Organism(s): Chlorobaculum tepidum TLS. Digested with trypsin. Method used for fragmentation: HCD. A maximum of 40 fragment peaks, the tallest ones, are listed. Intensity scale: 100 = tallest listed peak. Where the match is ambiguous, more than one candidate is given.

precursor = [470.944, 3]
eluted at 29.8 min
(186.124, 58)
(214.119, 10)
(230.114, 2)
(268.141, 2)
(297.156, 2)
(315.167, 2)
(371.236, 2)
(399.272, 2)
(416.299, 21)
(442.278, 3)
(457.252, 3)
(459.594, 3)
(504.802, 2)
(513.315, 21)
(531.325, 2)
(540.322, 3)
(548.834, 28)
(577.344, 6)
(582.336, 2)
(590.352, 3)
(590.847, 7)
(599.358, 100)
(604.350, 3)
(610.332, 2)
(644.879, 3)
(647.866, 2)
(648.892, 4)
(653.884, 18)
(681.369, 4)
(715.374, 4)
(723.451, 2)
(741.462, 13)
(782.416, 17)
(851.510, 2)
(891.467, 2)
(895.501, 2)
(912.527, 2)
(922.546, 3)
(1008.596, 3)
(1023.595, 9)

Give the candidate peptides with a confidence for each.
NVTAGARPIDLKR, confident

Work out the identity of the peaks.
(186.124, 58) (a2)
(214.119, 10) (b2)
(230.114, 2) (TAG internal)
(268.141, 2) (?)
(297.156, 2) (b3-H2O)
(315.167, 2) (b3)
(371.236, 2) (y6++)
(399.272, 2) (y3-NH3)
(416.299, 21) (y3)
(442.278, 3) (?)
(457.252, 3) (?)
(459.594, 3) (?)
(504.802, 2) (y9-NH3++)
(513.315, 21) (y9++)
(531.325, 2) (y4)
(540.322, 3) (y10-NH3++)
(548.834, 28) (y10++)
(577.344, 6) (?)
(582.336, 2) (?)
(590.352, 3) (y11-H2O++)
(590.847, 7) (y11-NH3++)
(599.358, 100) (y11++)
(604.350, 3) (?)
(610.332, 2) (?)
(644.879, 3) (?)
(647.866, 2) (?)
(648.892, 4) (y12++)
(653.884, 18) (?)
(681.369, 4) (?)
(715.374, 4) (?)
(723.451, 2) (y6-H2O)
(741.462, 13) (y6)
(782.416, 17) (?)
(851.510, 2) (?)
(891.467, 2) (?)
(895.501, 2) (?)
(912.527, 2) (?)
(922.546, 3) (?)
(1008.596, 3) (y9-NH3)
(1023.595, 9) (?)